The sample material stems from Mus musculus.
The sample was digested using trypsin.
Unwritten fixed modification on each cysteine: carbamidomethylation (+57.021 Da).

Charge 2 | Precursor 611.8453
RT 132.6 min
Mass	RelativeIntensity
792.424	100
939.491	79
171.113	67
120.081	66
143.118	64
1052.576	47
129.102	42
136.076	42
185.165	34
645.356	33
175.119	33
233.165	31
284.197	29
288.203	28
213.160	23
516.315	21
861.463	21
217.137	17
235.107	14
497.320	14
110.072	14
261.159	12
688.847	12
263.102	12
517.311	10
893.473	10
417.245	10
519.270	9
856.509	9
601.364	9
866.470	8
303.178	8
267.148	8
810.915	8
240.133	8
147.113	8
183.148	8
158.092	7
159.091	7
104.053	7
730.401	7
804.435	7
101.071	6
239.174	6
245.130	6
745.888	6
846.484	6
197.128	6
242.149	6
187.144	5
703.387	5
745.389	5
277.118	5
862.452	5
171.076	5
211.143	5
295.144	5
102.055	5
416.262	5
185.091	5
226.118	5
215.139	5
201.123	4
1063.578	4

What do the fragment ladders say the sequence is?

For precursor m/z 611.8453 and charge 2+: neutral mass 1221.676 Da.

For the y series, read from the C-terminus and start from water plus a proton (19.018):
y1 175.119: +156.101 = R
y2 288.203: +113.084 = L/I
y3 417.245: +129.042 = E
y4 516.315: +99.070 = V
y5 645.356: +129.041 = E
y6 792.424: +147.068 = F
y7 939.491: +147.067 = F
y8 1052.576: +113.085 = L/I
Delta (MH+ - last y): 170.11 = a gap that may be A + V, or G + L/I (this step gives no order)

b-ion series, N-terminus onward, starting at 1.007 (a proton):
b2 171.113: +170.106 = a gap that may be A + V, or G + L/I (this step gives no order)
b3 284.197: +113.084 = L/I

The steps fix {170.106}LFFEVELR, where a mass stands for residues that they leave open. Any L could be I.

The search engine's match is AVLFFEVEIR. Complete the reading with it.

AV weighs 170.106, for the gap of 170.106.
The peptide's calculated mass is 1221.676 Da.

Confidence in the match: 0.99
Interpreted peaks: 792.424 [y6] | 939.491 [y7] | 171.113 [b2] | 120.081 [immonium F] | 143.118 [a2] | 1052.576 [y8] | 185.165 [internal VL-CO] | 645.356 [y5] | 175.119 [y1] | 233.165 [internal LF-CO] | 284.197 [b3] | 288.203 [y2] | 213.160 [internal VL] | 516.315 [y4] | 261.159 [internal LF] | 417.245 [y3] | 267.148 [internal FF-CO] | 158.092 [y1-NH3] | 277.118 [internal FE] | 295.144 [internal FF] | 102.055 [immonium E]